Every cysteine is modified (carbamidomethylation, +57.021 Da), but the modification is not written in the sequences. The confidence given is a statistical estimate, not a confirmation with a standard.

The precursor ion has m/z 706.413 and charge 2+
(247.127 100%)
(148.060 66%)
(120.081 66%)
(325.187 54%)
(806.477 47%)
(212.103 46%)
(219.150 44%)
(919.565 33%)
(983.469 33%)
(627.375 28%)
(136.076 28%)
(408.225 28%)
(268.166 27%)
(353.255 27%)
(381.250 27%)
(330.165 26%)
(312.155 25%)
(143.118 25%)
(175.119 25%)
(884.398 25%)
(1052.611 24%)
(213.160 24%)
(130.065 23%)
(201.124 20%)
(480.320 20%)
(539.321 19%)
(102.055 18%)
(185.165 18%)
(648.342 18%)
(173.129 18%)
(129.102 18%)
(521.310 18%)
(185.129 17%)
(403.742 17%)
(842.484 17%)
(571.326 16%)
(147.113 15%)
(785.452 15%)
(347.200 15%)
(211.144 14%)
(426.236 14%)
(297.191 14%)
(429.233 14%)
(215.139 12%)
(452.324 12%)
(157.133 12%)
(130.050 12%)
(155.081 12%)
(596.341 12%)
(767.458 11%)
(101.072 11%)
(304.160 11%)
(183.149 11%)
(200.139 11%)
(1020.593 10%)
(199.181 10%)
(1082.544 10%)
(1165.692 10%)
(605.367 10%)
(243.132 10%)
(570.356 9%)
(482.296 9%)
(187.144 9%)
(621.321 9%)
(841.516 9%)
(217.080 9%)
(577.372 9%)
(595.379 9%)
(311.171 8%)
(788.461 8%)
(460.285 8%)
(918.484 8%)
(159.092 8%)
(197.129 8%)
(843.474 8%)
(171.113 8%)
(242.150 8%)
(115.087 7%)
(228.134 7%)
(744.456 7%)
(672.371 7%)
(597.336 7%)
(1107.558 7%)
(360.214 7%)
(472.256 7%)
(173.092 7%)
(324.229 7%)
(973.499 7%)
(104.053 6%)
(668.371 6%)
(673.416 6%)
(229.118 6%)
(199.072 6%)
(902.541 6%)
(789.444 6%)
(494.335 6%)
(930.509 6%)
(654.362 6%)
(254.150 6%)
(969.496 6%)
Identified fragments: 247.127 (y2); 148.060 (y1); 120.081 (Imm-F); 325.187 (internal PNI); 219.150 (a2); 627.375 (y6); 268.166 (internal IGP); 381.250 (internal IGPL); 1052.611 (b10); 539.321 (internal PNITI); 102.055 (Imm-E); 842.484 (b8); 571.326 (b5); 785.452 (b7); 426.236 (internal PNIT); 130.050 (y1-H2O); 596.341 (internal PNITIG); 767.458 (b7-H2O); 1165.692 (b11); 570.356 (y5); 841.516 (y8); 311.171 (internal VPN); 672.371 (b6); 360.214 (y3); 324.229 (internal PLI); 229.118 (y2-H2O); 654.362 (b6-H2O)
Possible sequences:
1. FVPNITIGPLIVE | 99%
Calculated monoisotopic mass: 1410.8123 Da | Matched intensity: 38% | Bonds covered: 7 of 12 | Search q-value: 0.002 | Measured neutral mass: 1410.811 Da | Cleavage: one end was not made by the enzyme

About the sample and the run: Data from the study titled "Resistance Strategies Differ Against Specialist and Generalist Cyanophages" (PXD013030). Digestion: trypsin. Instrument and fragmentation method: Q Exactive, HCD.